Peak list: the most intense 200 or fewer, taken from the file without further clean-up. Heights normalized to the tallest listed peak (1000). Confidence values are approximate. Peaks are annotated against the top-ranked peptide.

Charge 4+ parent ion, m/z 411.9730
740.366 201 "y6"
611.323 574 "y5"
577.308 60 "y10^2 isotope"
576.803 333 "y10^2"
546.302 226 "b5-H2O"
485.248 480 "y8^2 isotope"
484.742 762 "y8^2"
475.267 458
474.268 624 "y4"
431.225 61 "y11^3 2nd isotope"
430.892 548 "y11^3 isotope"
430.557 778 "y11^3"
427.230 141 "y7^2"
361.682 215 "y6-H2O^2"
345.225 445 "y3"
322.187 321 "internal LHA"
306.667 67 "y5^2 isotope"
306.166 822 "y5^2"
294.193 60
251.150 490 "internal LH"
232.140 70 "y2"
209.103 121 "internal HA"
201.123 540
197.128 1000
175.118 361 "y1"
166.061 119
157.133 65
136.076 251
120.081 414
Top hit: ELLHAIDLEHEIGR, probability 99%
PTMs: none | Mass error: -0.1 ppm | Cleavages seen: 10 of 13 | Neutral mass: 1643.863 Da | Order not shown by the fragments: E1-L3, A5-I6

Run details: The sample was obtained from Pseudomonas putida KT2440. Experimental condition: strain: PaW85 (KT2440 isogenic); material: whole cells; genotype: wild type; medium: M9 glucose + casamino acids; time: mid-log phase. Enzyme: trypsin. The experiment used LTQ Orbitrap XL as its mass spectrometer.